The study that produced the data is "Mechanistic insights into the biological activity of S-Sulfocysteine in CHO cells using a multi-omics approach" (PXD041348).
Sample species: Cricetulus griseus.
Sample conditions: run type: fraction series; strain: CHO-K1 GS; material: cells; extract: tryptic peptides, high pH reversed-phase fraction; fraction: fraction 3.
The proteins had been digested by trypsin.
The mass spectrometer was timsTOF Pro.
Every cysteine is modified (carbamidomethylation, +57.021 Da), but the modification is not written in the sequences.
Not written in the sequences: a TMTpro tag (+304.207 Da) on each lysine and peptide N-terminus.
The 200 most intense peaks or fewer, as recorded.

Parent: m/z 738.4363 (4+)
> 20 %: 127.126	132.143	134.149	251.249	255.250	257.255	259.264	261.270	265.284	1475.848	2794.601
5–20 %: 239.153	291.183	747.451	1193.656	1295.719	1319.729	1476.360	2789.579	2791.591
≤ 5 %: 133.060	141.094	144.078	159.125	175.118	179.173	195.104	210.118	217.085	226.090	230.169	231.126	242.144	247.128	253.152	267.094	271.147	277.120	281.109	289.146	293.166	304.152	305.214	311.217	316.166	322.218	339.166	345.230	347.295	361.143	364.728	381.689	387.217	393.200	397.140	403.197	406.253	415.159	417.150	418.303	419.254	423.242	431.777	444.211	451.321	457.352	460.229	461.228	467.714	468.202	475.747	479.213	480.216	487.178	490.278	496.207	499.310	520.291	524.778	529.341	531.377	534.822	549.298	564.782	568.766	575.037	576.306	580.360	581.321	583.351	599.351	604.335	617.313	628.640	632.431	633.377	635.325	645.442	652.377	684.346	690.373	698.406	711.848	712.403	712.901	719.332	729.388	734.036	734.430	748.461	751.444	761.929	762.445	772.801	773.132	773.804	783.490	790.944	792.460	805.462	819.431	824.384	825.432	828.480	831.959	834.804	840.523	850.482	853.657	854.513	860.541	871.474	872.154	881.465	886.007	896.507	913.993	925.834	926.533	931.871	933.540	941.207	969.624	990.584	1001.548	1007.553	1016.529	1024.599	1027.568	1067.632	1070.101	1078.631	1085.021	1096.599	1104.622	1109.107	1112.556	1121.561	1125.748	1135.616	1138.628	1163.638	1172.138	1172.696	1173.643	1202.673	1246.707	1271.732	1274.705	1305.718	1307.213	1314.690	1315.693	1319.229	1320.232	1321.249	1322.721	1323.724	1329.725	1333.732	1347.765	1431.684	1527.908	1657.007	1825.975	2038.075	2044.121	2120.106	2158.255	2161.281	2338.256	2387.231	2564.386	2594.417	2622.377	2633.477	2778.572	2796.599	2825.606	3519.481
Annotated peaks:
127.13  tag reporter
132.14  tag reporter
134.15  tag reporter
305.21  cleaved tag
451.32  y1
580.36  y2
617.31  b3-H2O
635.33  b3
712.40  b7²⁺
761.93  b8²⁺
772.80  y12³⁺
773.13  y12³⁺ iso1
805.46  b9²⁺
828.48  y9²⁺
886.01  y10²⁺
933.54  y11-H2O²⁺
1067.63  b4
1125.75  y4
1271.73  y14-NH3²⁺
1527.91  y8
1825.98  b11
Assignment: SQDKLDQVSSEIKEK (prob. 0.90)
PTMs: only the fixed ones; Chemical formula: C104[13C]28H224N24[15N]8O41; Explained intensity: 19%; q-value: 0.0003; Species: Cricetulus griseus; Measured neutral mass: 2949.716 Da; Order taken from the database: S1-D3, S10-E11, I12-K13